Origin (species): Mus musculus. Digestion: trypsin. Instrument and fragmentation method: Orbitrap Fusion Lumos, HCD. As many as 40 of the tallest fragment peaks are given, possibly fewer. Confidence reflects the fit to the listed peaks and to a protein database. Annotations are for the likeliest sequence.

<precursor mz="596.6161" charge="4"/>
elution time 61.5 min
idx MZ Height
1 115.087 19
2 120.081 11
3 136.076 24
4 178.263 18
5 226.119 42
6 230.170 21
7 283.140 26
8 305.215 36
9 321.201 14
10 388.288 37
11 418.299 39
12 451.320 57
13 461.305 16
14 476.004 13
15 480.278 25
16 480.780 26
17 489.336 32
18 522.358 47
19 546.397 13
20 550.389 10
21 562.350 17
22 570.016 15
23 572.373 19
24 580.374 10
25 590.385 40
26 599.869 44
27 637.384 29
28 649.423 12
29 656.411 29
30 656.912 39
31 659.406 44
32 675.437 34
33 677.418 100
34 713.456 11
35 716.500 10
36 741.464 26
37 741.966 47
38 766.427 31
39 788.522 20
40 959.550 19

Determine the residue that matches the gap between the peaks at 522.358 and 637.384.
Between the peaks lies a gap of 115.026, matching aspartate (D), for which the residue mass is 115.027.

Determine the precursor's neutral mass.
Taking the proton mass 1.00728 off the m/z and then multiplying by 4 gives 2382.435 Da.

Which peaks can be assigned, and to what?
- y1, 451.320
- y2, 522.358
- y3, 637.384
- y4, 766.427
- y5^2+, 599.869
- y6^2+, 656.411
- y8^2+, 741.464
- b1, 418.299
- b2, 489.336
- b3, 590.385
- b4, 677.418
- b7, 959.550
- b3-H2O, 572.373
- b4-H2O, 659.406
- a4, 649.423
- internal-PQ, 226.119
- internal-PQG, 283.140
- internal-LK(+304.21), 546.397
- internal-K(+304.21)E, 562.350
- internal-LK(+304.21)E, 675.437
- internal-GLLK(+304.21), 716.500
- internal-LLK(+304.21)E, 788.522
- intact tag, 305.215
- y6^2+ 13C, 656.912

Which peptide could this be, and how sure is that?
(+304.21)-LATSPQGLLK(+304.21)EDAK(+304.21), probability 99%

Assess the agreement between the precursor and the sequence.
That is an error of +2.1 ppm, since the calculated m/z is 596.6149.

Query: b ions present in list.
b1, b2, b3, b4 and b7.

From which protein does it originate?
Laminin subunit alpha-2 (Lama2, Q60675), residues 1951 to 1964.

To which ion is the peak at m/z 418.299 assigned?
You are looking at b1 at m/z 418.299, which corresponds to the first residue (L), charge 1+.